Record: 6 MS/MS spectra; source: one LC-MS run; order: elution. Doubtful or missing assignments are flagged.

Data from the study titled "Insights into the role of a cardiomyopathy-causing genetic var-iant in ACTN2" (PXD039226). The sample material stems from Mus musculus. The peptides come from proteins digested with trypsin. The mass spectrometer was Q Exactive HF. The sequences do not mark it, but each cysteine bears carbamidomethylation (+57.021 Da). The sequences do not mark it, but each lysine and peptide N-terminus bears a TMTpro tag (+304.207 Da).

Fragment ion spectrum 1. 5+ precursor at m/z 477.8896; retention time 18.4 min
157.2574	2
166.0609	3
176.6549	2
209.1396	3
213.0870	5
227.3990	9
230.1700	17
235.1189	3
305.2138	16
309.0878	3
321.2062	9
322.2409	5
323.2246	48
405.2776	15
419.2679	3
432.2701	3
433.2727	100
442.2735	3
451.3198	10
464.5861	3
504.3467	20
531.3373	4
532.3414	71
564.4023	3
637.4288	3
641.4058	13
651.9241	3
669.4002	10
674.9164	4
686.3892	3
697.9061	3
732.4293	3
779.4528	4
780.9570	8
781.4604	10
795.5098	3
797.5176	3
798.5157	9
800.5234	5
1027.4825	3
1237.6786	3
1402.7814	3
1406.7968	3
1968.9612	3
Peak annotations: -
Proposed peptide: unidentified

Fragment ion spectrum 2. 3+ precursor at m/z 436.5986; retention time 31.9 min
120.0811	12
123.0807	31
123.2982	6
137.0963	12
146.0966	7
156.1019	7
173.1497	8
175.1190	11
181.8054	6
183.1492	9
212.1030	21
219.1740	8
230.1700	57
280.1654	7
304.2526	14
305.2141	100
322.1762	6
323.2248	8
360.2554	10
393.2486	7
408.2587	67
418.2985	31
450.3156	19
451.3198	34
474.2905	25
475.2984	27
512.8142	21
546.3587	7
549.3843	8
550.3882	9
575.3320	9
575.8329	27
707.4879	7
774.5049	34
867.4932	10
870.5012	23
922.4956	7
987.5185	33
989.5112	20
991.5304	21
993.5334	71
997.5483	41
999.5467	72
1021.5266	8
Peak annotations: -
Proposed peptide: none found

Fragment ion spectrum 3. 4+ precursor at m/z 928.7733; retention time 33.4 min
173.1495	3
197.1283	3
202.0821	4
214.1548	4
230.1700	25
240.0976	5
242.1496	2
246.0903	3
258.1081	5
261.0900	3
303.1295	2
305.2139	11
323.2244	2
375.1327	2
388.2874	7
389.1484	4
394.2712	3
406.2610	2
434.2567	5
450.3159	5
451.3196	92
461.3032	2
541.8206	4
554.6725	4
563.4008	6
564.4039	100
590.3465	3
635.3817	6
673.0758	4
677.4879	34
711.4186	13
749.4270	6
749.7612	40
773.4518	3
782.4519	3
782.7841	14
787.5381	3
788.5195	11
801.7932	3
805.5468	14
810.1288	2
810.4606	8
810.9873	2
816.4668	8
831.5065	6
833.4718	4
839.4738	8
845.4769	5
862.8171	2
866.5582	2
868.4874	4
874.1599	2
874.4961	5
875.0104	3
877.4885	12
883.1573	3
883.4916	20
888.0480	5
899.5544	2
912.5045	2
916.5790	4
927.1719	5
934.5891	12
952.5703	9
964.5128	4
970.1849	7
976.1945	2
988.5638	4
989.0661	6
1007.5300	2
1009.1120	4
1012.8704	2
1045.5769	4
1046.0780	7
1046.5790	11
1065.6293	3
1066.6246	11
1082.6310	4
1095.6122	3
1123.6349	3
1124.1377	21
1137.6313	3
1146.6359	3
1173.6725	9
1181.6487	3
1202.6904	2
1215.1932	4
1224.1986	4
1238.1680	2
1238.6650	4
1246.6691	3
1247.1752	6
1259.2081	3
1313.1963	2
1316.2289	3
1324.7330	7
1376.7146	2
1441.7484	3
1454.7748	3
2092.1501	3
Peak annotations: 451.32 y1 +K, 434.26 b1 +E, 866.56 b2 +K, 1046.08 b10(2+), 1124.14 b11(2+) +R, 749.76 b11(3+), 1095.61 b4-H2O, 406.26 a1, 305.21 cleaved tag, 1046.58 b10(2+) M+1
Proposed peptide: EKCSDITKESRPPDFLSISASK - 0.55; else other - 0.45

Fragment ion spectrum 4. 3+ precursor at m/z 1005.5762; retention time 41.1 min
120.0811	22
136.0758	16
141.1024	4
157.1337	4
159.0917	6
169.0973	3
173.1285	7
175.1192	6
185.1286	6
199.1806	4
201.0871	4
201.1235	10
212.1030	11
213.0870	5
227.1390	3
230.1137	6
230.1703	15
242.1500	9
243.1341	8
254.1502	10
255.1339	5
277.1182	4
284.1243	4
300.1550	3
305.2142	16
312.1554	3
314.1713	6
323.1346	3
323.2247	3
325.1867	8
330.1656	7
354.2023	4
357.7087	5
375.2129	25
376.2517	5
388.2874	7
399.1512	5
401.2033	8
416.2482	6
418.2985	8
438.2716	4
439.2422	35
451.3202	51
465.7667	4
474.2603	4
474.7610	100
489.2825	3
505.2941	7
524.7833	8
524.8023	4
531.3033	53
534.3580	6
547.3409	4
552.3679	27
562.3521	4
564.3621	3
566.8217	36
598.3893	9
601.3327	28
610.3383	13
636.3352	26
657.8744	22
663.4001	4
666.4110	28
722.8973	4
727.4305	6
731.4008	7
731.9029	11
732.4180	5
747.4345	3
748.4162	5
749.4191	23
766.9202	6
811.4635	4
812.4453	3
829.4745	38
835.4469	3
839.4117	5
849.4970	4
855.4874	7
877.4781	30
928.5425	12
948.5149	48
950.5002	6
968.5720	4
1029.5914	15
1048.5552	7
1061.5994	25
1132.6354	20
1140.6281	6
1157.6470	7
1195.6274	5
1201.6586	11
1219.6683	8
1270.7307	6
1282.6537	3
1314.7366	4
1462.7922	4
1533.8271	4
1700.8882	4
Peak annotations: 451.32 y1 +K, 552.37 y2 +T, 666.41 y3 +N, 829.47 y4 +Y, 928.54 y5 +V, 1029.59 y6 +T, 1157.65 y7 +Q, 1270.73 y8 +L, 376.25 b1 +A, 505.29 b2 +E, 636.34 b3 +M, 749.42 b4 +L, 877.48 b5 +Q, 948.51 b6 +A, 1061.60 b7 +L, 1132.64 b8 +A, 1219.67 b9 +S, 534.36 y2-H2O, 811.46 y4-H2O, 812.45 y4-NH3, 1140.63 y7-NH3, 1201.66 b9-H2O, 1314.74 b10-H2O, 300.16 int EAV, 312.16 int SLE-H2O, 314.17 int LEA, 330.17 int SLE, 401.20 int ASLE, 136.08 imm. Y, 305.21 cleaved tag
Proposed peptide: AEMLQALASLEAVLLQTVYNTK - 0.99
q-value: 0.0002 | Source protein: Basement membrane-specific heparan sulfate proteoglycan core protein (Hspg2, Q05793) | Position in protein: 680-701 | Protein's organism: Mus musculus
Looks chimeric with: IEGGSSNVFSMFEQTQIQEFK [z=3] - 547.34 b2, 598.39 y2, 727.43 y3, 748.42 b5, 835.45 b6, 855.49 y4, 968.57 y5, 1048.56 b8, 1195.63 b9, 1282.65 b10

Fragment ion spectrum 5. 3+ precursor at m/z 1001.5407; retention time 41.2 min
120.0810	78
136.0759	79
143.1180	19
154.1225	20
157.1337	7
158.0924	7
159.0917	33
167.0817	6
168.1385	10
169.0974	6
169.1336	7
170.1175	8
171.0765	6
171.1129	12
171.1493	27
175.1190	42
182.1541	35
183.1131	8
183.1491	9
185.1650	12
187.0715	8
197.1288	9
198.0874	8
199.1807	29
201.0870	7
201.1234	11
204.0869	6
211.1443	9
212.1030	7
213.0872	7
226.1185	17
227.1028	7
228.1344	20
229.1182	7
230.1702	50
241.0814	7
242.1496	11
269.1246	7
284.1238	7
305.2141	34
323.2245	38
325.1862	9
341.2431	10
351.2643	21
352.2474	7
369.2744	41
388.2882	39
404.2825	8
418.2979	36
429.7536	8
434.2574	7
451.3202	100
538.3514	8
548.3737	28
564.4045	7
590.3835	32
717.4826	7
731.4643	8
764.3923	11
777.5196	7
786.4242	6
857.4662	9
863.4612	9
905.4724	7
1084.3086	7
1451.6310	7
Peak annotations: -
Proposed peptide: none found

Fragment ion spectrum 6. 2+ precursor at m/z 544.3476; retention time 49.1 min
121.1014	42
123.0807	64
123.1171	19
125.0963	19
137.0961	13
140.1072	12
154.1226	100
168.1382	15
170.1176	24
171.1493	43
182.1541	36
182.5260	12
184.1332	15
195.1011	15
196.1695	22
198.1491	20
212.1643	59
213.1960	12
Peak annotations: -
Proposed peptide: unassigned